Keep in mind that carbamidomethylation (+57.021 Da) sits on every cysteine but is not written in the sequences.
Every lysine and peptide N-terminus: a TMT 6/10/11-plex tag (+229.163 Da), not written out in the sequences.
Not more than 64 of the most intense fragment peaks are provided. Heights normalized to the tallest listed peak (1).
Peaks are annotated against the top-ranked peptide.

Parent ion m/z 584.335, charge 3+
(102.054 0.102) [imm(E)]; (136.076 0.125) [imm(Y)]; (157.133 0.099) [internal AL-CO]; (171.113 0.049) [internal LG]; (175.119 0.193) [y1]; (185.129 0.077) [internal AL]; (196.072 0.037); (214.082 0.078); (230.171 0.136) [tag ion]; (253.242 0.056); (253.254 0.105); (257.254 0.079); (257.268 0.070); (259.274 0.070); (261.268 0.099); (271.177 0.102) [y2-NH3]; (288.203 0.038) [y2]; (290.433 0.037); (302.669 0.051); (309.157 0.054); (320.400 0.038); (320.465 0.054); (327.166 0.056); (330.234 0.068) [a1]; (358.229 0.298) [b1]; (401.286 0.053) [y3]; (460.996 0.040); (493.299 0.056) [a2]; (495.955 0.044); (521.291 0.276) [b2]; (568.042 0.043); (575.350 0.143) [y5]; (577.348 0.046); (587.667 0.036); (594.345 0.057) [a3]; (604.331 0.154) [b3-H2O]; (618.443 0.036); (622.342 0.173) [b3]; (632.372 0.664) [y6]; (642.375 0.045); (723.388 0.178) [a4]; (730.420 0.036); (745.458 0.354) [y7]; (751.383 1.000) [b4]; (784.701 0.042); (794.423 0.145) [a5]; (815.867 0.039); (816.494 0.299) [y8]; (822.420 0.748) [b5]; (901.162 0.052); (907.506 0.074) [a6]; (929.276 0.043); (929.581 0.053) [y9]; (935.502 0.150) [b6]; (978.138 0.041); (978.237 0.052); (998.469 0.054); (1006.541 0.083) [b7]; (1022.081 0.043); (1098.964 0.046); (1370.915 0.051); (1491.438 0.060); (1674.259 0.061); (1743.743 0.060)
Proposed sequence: QYTEALALGSSLLR - very strong
Modifications: only the fixed ones
Theoretical neutral mass: 1749.9828 Da
Intensity explained: 76%
Backbone bonds with an ion: 12 of 13
Protein match: 26S proteasome regulatory subunit N6 (MGAL_10B067305, A0A8B6CCJ8)
Precursor neutral mass: 1749.983 Da

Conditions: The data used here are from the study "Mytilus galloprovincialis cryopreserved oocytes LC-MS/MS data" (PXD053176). The sample originates from Mytilus galloprovincialis. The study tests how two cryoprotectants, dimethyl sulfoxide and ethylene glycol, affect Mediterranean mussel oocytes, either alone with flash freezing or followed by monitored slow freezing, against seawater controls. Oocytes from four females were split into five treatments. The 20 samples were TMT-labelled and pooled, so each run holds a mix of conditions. Enzymatic digestion was performed using trypsin. Acquired on LTQ Orbitrap Elite.